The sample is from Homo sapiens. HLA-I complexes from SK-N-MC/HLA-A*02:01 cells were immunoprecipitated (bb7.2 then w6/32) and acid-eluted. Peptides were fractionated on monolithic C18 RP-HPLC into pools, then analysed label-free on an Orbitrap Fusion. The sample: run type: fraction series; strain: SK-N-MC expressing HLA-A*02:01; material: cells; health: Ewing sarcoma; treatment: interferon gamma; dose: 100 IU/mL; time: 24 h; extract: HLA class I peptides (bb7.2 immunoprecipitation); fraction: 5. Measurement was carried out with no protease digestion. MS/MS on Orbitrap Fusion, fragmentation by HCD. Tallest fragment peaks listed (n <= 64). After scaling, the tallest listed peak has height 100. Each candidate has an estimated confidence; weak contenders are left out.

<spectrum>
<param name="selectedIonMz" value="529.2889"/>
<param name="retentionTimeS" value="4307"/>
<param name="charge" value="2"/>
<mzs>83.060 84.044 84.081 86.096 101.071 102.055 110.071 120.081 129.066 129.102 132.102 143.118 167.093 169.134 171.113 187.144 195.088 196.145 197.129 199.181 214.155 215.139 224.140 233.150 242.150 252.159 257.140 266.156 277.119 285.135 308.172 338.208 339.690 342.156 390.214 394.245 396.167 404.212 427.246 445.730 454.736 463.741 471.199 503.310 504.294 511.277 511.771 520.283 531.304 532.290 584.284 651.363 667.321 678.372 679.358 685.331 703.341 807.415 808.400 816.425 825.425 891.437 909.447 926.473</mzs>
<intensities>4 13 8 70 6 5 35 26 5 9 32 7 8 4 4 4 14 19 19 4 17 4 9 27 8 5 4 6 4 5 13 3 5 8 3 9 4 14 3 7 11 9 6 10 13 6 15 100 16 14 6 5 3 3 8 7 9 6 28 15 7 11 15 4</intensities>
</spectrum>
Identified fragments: 132.102 y(1), 233.150 y(2), 703.341 y(6), 816.425 y(7), 242.150 b(2), 825.425 b(7), 926.473 b(8), 463.741 b(8)^2+, 215.139 y(2)-H2O, 685.331 y(6)-H2O, 224.140 b(2)-H2O, 338.208 b(3)-NH3, 394.245 b(4)-H2O, 531.304 b(5)-H2O, 532.290 b(5)-NH3, 266.156 b(5)-H2O^2+, 678.372 b(6)-H2O, 679.358 b(6)-NH3, 339.690 b(6)-H2O^2+, 807.415 b(7)-H2O, 808.400 b(7)-NH3, 404.212 b(7)-H2O^2+, 909.447 b(8)-NH3, 454.736 b(8)-H2O^2+, 101.071 a(1), 214.155 a(2), 520.283 parent-H2O^2+, 143.118 int LG-CO, 167.093 int GH-CO, 171.113 int LG, 195.088 int GH, 257.140 int HF-CO, 277.119 int FE, 285.135 int HF, 308.172 int LGH, 342.156 int GHF, 471.199 int GHFE, 84.044 E-H2O immonium, 86.096 L/I immonium, 102.055 E immonium, 110.071 H immonium, 120.081 F immonium
Putative peptide: QLLGHFETL 99%
Modified residues: none; Precursor error: +2.7 ppm; Intensity explained: 79%; Backbone bonds with an ion: 4 of 8; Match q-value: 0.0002; Taxon: Homo sapiens; Stretches of unproven order: Q1-L2, G4-E7